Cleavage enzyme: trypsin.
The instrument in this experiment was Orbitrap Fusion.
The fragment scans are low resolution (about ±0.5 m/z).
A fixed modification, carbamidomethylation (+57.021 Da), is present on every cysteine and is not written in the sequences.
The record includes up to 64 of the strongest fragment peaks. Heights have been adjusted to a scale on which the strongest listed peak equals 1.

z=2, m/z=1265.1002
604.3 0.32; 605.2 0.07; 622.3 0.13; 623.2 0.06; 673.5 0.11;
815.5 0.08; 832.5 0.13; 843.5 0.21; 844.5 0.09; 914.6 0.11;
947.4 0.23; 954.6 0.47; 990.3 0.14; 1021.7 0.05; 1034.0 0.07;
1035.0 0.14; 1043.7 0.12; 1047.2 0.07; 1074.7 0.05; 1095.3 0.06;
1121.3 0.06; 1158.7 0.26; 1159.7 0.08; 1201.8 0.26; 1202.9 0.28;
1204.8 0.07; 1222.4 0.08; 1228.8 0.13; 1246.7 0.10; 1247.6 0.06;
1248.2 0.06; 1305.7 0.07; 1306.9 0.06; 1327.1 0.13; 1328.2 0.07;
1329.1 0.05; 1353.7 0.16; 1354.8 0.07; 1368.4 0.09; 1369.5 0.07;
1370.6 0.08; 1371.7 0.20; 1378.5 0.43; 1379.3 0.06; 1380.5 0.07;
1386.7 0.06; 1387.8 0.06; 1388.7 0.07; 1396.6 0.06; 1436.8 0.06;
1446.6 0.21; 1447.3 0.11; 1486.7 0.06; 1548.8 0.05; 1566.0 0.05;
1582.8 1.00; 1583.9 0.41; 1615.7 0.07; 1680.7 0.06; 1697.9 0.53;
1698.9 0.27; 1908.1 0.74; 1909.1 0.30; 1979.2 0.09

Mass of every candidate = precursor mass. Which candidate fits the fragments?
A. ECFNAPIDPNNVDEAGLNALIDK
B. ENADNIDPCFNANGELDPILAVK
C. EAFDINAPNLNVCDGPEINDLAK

Option: A; peptide: ECFNAPIDPNNVDEAGLNALIDK.

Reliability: 0.99
Marked peaks: y15 (1582.8); y18 (1908.1); y16 (1697.9); y18 2+ (954.6); y15 13C (1583.9); b5-H2O (604.3); y18 13C (1909.1); y16 13C (1698.9); y11 or b10 (1158.7); b8 (947.4); y8 (843.5); b12 or y13 (1371.7); b12-H2O or y13-H2O (1353.7); y19 2+ (990.3); b7 (832.5); b5 (622.3); y10 (1043.7); y9 (914.6); y6 (673.5); y19 (1979.2); y8 13C (844.5); b7-NH3 (815.5); y20 2+ (1047.2); b14 (1615.7); b5 13C (623.2); b13 (1486.7); y15-NH3 (1566.0)